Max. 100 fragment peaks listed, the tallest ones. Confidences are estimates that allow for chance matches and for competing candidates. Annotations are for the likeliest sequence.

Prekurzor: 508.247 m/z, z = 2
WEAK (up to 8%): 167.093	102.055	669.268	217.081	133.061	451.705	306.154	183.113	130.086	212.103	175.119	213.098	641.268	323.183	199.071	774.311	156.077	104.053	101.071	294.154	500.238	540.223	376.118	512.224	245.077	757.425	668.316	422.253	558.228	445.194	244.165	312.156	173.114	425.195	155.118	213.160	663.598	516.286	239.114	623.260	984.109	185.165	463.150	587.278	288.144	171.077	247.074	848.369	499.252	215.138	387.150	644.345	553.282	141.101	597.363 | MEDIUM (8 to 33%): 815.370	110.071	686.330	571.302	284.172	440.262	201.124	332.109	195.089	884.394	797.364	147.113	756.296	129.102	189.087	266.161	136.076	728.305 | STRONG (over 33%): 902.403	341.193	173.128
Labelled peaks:
  102.055 Imm-E
  104.053 Imm-M
  110.071 Imm-H
  129.102 y1-H2O
  130.086 y1-NH3
  147.113 y1
  167.093 int. GH-CO
  173.128 a2
  183.113 b2-H2O
  189.087 int. SE-CO
  195.089 int. GH
  199.071 int. SE-H2O
  201.124 b2
  217.081 int. SE
  245.077 int. ED
  247.074 int. DM
  266.161 y2-H2O
  284.172 y2
  294.154 int. VGH
  312.156 b3-H2O
  323.183 y3-H2O
  332.109 int. SED
  341.193 y3
  376.118 int. EDM
  422.253 y4-H2O
  425.195 int. MVGH
  440.262 y4
  445.194 b4
  451.705 y8^2
  463.150 int. SEDM
  558.228 b5-H2O
  571.302 y5
  668.316 y6-H2O
  686.330 y6
  797.364 y7-H2O
  815.370 y7
  884.394 y8-H2O
  902.403 y8
Peptide: ISEDMVGHK
Probability: 99%
Close rivals: n/a
PTMs: none
Molecular formula: C42H70N12O15S
Calculated mass: 1014.4804 Da
Backbone bonds with an ion: 8 of 8
Protein match: Small ribosomal subunit protein uS19 (rpsS, V5ISF6)
Protein's organism: Bacillus amyloliquefaciens
Order not shown by the fragments: none

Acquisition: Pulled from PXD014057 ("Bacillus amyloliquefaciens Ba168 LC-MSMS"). The biological material was derived from Bacillus amyloliquefaciens. Recorded for this sample: strain: Ba168 (CGMCC 6462); material: culture supernatant proteins; medium: inorganic nitrogen medium (glucose, ammonium sulfate); time: 72 h; extract: ammonium sulfate precipitate, tryptic digest. Enzymatic digestion was performed using trypsin. Instrument used: Q Exactive.